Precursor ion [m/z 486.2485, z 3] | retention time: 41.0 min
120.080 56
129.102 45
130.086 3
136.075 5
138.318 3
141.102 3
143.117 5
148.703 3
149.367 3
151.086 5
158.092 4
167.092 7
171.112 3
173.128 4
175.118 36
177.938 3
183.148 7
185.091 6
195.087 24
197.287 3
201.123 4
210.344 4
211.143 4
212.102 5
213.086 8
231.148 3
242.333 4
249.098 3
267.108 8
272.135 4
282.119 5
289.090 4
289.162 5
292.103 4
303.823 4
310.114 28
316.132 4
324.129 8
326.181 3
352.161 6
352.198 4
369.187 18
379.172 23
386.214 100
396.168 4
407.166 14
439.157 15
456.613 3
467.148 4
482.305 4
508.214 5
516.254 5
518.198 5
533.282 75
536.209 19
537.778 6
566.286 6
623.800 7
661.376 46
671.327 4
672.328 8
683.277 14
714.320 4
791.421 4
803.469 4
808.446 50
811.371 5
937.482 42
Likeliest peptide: LPDGHEFKFPNR
Confidence: 0.99
Modified residues: none
Formula: C67H97N19O18
Theoretical neutral mass: 1455.7259 Da
Precursor error: -1.5 ppm
Cleavages seen: 11 of 11
From protein: Galectin-1 (Lgals1, P16045)
Species: Mus musculus
Order taken from the database: none
Annotation:
ion	m/z
y1	175.12
y2	289.16
y3	386.21
y4	533.28
y5	661.38
y6	808.45
y7	937.48
y8++	537.78
y9++	566.29
y10++	623.80
y11++	672.33
b2	211.14
y1-NH3	158.09
y2-NH3	272.14
y3-NH3	369.19
y4-NH3	516.25
y6-NH3	791.42
a2	183.15
int GH-CO	167.09
int PD-CO	185.09
int GH	195.09
int PN	212.10
int PD	213.09
int HE-H2O	249.10
int HE	267.11
int DGH	310.11
int GHE	324.13
int PDGH	407.17
int DGHE	439.16
int PDGHE	536.21
int PDGHEF	683.28
imm(F)	120.08

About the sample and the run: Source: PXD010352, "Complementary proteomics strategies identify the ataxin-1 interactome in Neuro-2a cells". This one is from Mus musculus. The sample: strain: Neuro-2a; material: cell lysate pulldown; genotype: GFP-ataxin-1[85Q] expression; treatment: arsenite; dose: 300 uM; time: 1 h arsenite after 24 h transfection; extract: GFP-trap pulldown. Proteolysis: trypsin. Mass spectrometer: Q Exactive.